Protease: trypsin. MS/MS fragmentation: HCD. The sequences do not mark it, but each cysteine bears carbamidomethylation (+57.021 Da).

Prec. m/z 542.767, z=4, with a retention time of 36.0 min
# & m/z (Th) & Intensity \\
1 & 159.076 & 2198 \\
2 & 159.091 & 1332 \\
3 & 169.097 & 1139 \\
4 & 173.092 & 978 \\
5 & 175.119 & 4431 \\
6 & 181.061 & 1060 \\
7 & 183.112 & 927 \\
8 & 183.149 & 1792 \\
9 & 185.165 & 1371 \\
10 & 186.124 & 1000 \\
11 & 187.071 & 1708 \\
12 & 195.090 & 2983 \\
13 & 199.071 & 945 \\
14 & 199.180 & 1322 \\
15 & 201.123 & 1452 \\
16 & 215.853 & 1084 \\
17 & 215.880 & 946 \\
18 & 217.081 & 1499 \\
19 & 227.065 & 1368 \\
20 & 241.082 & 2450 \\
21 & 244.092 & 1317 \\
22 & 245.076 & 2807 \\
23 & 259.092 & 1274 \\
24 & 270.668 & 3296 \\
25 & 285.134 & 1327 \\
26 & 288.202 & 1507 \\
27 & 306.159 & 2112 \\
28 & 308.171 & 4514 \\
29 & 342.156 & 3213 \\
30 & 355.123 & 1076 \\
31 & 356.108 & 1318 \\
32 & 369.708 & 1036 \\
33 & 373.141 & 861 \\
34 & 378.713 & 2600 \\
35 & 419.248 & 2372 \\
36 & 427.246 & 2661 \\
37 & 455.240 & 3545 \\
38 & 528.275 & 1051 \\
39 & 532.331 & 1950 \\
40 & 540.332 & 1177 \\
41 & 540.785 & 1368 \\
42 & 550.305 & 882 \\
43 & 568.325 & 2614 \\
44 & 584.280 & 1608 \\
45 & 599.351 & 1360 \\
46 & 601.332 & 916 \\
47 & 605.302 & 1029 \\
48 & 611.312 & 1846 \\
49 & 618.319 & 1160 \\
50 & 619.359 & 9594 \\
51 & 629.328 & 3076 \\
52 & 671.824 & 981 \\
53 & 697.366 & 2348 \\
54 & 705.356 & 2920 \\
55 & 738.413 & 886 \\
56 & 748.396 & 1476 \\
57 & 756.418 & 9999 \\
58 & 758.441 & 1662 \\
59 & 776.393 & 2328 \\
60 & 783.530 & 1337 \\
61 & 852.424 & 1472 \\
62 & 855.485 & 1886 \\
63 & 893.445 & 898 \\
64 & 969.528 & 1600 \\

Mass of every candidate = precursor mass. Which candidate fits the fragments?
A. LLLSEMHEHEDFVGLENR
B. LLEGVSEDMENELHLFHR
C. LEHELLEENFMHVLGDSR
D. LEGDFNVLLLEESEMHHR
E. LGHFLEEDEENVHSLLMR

Candidate E: LGHFLEEDEENVHSLLMR.

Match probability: 99%
Fragment matches: y1 (175.119), SL-18 internal (183.112), GH internal (195.090), SL internal (201.123), ED-28 internal (217.081), ED-18 internal (227.065), EE-18 internal (241.082), EN internal (244.092), ED internal (245.076), EE internal (259.092), HF internal (285.134), y2 (306.159), b3 (308.171), GHF internal (342.156), y6-18^2+ (369.708), y6^2+ (378.713), y3 (419.248), a4 (427.246), b4 (455.240), y4 (532.331), a5 (540.332), y9-18^2+ (540.785), b5 (568.325), y10-18^2+ (605.302), y5 (619.359), y11^2+ (671.824), b6 (697.366), y6-18 (738.413), y6 (756.418), y7 (855.485), y8 (969.528)
Probably mixed in: RLEETFFSGEWVK, 3+, precursor 543.27. Ions: b4 (528.275), b5 (629.328), y6 (705.356), b6 (776.393), y7 (852.424)